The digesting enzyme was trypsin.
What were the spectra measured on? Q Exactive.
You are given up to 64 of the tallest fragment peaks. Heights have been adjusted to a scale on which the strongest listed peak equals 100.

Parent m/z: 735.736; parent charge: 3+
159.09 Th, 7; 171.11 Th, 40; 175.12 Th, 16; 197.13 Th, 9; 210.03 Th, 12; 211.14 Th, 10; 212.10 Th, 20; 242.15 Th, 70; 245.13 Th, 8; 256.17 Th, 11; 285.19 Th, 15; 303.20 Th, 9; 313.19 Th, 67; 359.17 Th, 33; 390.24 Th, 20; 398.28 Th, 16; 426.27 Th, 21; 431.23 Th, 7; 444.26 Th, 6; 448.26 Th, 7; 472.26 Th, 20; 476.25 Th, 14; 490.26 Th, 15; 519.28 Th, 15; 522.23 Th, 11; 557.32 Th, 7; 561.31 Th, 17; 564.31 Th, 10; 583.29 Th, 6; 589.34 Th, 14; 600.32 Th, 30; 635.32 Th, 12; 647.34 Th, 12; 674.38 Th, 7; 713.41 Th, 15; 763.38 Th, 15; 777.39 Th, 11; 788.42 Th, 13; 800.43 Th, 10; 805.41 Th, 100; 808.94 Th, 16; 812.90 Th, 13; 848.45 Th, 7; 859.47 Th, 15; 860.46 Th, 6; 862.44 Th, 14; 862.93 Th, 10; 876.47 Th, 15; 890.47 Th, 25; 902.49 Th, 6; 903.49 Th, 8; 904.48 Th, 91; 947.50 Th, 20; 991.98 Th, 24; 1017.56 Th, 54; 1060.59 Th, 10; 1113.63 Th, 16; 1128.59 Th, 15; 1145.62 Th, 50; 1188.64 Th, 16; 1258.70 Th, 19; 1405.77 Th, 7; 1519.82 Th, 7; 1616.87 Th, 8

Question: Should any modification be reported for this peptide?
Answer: None.

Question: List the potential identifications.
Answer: {"GIAAIYPNFIQIVASQESGVK": "99%"}

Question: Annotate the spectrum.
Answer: 303.20: y3; 390.24: y4; 519.28: y5; 647.34: y6; 805.41: y8; 904.48: y9; 1017.56: y10; 1145.62: y11; 1258.70: y12; 1405.77: y13; 1519.82: y14; 1616.87: y15; 808.94: y15^2; 890.47: y16^2; 171.11: b2; 242.15: b3; 313.19: b4; 426.27: b5; 589.34: b6; 800.43: b8; 947.50: b9; 1060.59: b10; 1188.64: b11; 285.19: y3-H2O; 359.17: y7-NH3^2; 1128.59: y11-NH3; 564.31: y11-H2O^2; 398.28: a5; 212.10: int(PN); 256.17: int(IAA); 472.26: int(PNFI); 522.23: int(YPNF); 600.32: int(PNFIQ)
Apparently also in the isolation window: KNPAETFLIEGHTDAVGSDVANLALSDR, charge 4, m/z 735.87; its peaks: 175.12: y1; 490.26: y4; 674.38: y6; 788.42: y7; 859.47: y8